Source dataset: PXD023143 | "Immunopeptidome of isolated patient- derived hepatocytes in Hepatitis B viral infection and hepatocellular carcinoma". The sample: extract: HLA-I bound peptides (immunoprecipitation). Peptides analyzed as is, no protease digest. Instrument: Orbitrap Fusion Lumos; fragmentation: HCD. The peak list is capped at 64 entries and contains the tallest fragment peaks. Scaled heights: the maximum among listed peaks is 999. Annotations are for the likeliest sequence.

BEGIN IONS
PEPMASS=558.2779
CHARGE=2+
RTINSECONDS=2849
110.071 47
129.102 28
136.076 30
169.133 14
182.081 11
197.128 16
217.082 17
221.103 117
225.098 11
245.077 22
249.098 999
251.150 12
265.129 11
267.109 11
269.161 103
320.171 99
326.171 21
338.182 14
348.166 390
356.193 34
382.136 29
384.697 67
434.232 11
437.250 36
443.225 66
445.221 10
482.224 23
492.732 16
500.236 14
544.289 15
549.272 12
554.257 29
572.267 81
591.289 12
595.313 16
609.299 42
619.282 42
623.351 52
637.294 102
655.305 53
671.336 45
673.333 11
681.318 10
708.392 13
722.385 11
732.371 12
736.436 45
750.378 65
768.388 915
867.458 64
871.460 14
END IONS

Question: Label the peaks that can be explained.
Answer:
* 269.161 = y2
* 356.193 = y3
* 443.225 = y4
* 572.267 = y5
* 671.336 = y6
* 768.388 = y7
* 384.697 = y7++
* 867.458 = y8
* 434.232 = y8++
* 249.098 = b2
* 348.166 = b3
* 445.221 = b4
* 544.289 = b5
* 673.333 = b6
* 492.732 = b9++
* 251.150 = y2-H2O
* 338.182 = y3-H2O
* 554.257 = y5-H2O
* 750.378 = y7-H2O
* 221.103 = a2
* 320.171 = a3
* 549.272 = parent-H2O++
* 169.133 = int(VP-CO)
* 197.128 = int(VP)
* 217.082 = int(ES)
* 225.098 = int(SH)
* 326.171 = int(PVE)
* 500.236 = int(PVESS)
* 637.294 = int(PVESSH)
* 110.071 = Imm-H

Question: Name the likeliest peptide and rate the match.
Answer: [-17.0265]-QHVPVESSHL
Estimated confidence: 99%

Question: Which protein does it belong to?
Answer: Arylacetamide deacetylase (AADAC, P22760), residues 268 to 277.

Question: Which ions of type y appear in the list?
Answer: y2, y3, y4, y5, y6, y7 and y8.